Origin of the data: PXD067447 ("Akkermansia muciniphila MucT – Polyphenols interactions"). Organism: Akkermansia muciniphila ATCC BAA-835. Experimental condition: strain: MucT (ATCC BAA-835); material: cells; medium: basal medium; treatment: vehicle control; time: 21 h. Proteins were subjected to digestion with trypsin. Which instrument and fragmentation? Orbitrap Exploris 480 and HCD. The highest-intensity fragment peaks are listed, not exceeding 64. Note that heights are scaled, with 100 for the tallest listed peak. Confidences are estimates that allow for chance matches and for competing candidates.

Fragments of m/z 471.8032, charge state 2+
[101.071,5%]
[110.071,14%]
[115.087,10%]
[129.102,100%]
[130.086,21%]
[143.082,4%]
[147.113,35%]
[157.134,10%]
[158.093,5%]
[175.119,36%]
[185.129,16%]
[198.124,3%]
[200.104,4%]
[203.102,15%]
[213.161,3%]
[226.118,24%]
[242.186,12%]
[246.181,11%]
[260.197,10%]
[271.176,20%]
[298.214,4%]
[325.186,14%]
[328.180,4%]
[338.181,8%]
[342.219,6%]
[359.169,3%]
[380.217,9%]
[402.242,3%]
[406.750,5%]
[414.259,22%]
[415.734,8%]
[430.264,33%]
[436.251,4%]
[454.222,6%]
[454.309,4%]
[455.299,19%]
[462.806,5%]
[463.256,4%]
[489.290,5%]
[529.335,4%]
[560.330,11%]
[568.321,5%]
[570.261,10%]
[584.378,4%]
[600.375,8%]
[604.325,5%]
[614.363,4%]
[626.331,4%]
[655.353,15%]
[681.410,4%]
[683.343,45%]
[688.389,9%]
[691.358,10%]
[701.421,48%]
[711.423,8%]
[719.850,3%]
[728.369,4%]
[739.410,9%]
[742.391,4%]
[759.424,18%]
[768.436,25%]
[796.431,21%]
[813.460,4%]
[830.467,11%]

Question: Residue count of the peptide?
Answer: 9 residues.

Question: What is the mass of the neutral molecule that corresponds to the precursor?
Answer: Using (m/z − 1.00728) × 2, the mass is 941.592 Da.

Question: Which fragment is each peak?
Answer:
129.102 y1-H2O
701.421 y7
147.113 y1
430.264 y4
130.086 y1-NH3
242.186 b2
246.181 y2
600.375 y6
406.750 y8-NH3++
529.335 y5

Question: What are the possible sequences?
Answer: LKTAVPSVK (confident)

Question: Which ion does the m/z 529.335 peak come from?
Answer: Peak m/z 529.335 -> y5: the last 5 residues (VPSVK), charge 1+.